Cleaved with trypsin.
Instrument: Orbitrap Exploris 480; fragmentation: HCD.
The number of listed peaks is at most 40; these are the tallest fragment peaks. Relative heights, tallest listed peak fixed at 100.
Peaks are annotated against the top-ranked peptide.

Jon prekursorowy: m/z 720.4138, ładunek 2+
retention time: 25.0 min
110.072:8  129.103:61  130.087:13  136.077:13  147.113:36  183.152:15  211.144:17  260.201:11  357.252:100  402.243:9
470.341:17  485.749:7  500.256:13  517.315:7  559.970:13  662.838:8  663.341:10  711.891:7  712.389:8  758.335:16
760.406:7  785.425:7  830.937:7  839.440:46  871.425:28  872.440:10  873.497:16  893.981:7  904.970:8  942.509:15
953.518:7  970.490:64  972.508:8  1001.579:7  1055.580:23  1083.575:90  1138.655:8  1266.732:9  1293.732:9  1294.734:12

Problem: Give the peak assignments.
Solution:
  129.103 y1-H2O+
  130.087 y1-NH3+
  147.113 y1+
  183.152 int LP-CO
  211.144 int LP
  260.201 y2+
  357.252 y3+
  470.341 y4+
  485.749 b8++
  500.256 b4+
  711.891 prec-NH3++
  712.389 prec-NH3++ 13C
  758.335 b6+
  871.425 b7+
  970.490 b8+
  1055.580 a9+
  1083.575 b9+
  1293.732 b11+
  1294.734 b11+ 13C

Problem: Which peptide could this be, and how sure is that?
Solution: RVEDEELVLPLK [confident, 99%]